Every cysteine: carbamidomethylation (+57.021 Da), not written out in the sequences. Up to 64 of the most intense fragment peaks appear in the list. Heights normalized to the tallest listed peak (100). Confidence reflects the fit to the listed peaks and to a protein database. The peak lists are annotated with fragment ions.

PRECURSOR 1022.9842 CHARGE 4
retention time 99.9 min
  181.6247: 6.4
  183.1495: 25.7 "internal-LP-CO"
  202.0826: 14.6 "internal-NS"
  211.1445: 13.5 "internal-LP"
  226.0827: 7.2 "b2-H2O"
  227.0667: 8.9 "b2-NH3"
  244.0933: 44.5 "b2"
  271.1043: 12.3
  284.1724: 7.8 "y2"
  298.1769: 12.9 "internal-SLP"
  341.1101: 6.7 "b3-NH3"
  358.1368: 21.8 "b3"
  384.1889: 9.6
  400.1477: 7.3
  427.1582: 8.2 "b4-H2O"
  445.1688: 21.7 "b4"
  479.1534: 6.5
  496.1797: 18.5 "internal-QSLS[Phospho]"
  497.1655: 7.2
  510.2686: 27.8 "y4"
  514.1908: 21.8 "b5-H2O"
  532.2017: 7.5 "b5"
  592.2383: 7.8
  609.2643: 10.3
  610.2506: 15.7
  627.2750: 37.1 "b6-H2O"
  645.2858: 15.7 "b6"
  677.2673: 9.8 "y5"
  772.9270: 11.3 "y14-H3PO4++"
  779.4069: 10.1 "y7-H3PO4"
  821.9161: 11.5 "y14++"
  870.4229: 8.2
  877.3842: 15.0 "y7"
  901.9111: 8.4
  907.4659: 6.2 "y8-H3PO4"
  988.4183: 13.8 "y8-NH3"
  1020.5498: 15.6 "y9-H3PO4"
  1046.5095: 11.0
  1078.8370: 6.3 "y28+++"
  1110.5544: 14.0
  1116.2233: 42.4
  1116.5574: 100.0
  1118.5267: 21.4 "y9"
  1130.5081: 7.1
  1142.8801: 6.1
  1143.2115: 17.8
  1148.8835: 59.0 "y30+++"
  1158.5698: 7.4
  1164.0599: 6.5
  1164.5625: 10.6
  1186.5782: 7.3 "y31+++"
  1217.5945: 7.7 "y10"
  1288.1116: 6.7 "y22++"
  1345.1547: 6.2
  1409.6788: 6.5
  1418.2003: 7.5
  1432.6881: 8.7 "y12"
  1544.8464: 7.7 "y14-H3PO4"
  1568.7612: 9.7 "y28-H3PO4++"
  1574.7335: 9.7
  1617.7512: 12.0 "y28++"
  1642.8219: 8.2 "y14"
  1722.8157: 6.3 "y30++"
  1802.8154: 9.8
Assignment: DQNSSLPISSQDELMEAEKSEQPLSQVIQSLS[Phospho]PEHK (prob. 90%)
Modifications: phosphorylation on S32
Precursor error: +3.5 ppm
Observed mass: 4087.908 Da
Residues whose order the peaks leave open: D1-Q2, P7-I8, S9-L14, M15-Q22, P23-L24, S25-Q26, I28-Q29, S30-L31, P33-E34, H35-K36

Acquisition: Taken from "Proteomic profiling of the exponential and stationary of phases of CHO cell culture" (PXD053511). Sample organism: Cricetulus griseus. Conditions of this sample: strain: CHO-K1GS (non-antibody producing); material: cell pellet; medium: CD FortiCHO with 4 mM L-glutamine; treatment: cycloheximide before harvest; dose: 100 µg/ml for 5 min; time: 96 h (exponential phase). The proteins had been digested by trypsin. These are HCD spectra acquired on Orbitrap Eclipse.